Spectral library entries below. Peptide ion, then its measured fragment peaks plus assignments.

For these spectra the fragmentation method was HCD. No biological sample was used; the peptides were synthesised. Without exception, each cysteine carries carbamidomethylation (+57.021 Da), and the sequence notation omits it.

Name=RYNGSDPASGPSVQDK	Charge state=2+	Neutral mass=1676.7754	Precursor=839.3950
mass/charge int         ion
693.295     10000       b(6)
985.495     2927        y(10)
1005.439    2271        b(10)
1260.598    1737        a(13)
262.139     1683        y(2)
373.171     1566        y(3)-NH3
861.384     1518        b(8)
948.422     1244        b(9)
372.187     1241        y(3)-H2O
676.267     1081        b(6)-NH3
1288.594    1080        b(13)
390.198     974         y(3)
830.883     938         p-NH3 2+
730.372     903         y(7)
147.113     852         y(1)
1189.523    812         b(12)
1531.681    754         b(15)
673.348     725         y(6)
817.404     705         y(8)
129.103     704         y(1)-H2O
830.389     703         p-H2O 2+
1416.650    628         b(14)
1171.504    590         b(12)-H2O
833.389     564         a(8)
621.309     548
578.279     509
489.268     507         y(4)
930.400     494         b(9)-H2O
920.421     464         a(9)
494.219     433         b(10)-H2O 2+
586.262     421         b(12)-H2O 2+
130.086     417         y(1)-NH3
977.445     403         a(10)
1388.652    402         a(14)
224.102     350         internal-SGP-H2O
311.135     331
675.282     328         b(6)-H2O
167.081     318
242.112     305         internal-SGP
410.201     284         internal-PASGP
Assignment confidence: near certain, 99%

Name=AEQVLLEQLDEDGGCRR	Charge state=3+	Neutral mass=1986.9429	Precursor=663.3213
mass/charge int         ion
780.876     10000       y(13) 2+
724.333     7110        y(12) 2+
830.411     6038        y(14) 2+
667.791     4312        y(11) 2+
894.439     3598        y(15) 2+
563.287     3446
329.145     3389        b(3)
173.092     2929        a(2)
605.293     2679        y(5)
201.087     2401        b(2)
885.925     2311        y(15)-NH3 2+
816.363     1901
590.625     1800
603.269     1776        y(10) 2+
774.866     1719
428.214     1547        b(4)
129.102     1509
425.184     1460        y(7) 2+
915.429     1377
211.144     1218
338.182     1046
183.149     948
303.150     943         y(5) 2+
136.076     917
657.641     888         p-NH3 3+
654.827     886
745.323     875
175.119     856         y(1)
849.355     851         y(7)
701.332     839
658.786     839         y(11)-H2O 2+
654.329     819
200.139     747         internal-QV-CO
1125.574    722
539.239     679         y(9) 2+
880.952     664
228.134     655         internal-QV
310.212     651
657.984     619
120.081     611
Assignment confidence: near certain, 99%

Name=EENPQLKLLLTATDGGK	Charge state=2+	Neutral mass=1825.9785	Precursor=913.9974
mass/charge int         ion
904.992     10000       p-H2O 2+
727.932     7439        y(14) 2+
784.951     3835        y(15) 2+
988.567     3411        y(10)
261.156     3131        y(3)
1116.658    2950        y(11)
881.489     2783
649.316     2162        y(7)
875.475     2056        y(9)
891.968     1889
762.402     1795        y(8)
129.102     1534        y(1)-H2O
1229.752    1529        y(12)
904.468     1453
226.118     1415        internal-PQ
548.269     1343        y(6)
477.231     1252        y(5)
1065.600    1139        b(9)
1454.857    1097        y(14)
711.331     1033        b(6)
376.186     1012        y(4)
339.202     965         internal-PQL
598.251     941         b(5)
859.995     938
882.437     934
147.112     920         y(1)
892.490     900
895.969     879
952.520     840         b(8)
355.125     831         b(3)-H2O
373.137     829         b(3)
849.479     827         y(16) 2+
776.434     729         y(15)-NH3 2+
580.234     682         b(5)-H2O
1566.859    662         b(14)
175.119     648
728.423     619
840.472     602         y(16)-H2O 2+
259.093     583         b(2)
891.449     532
Assignment confidence: near certain, 99%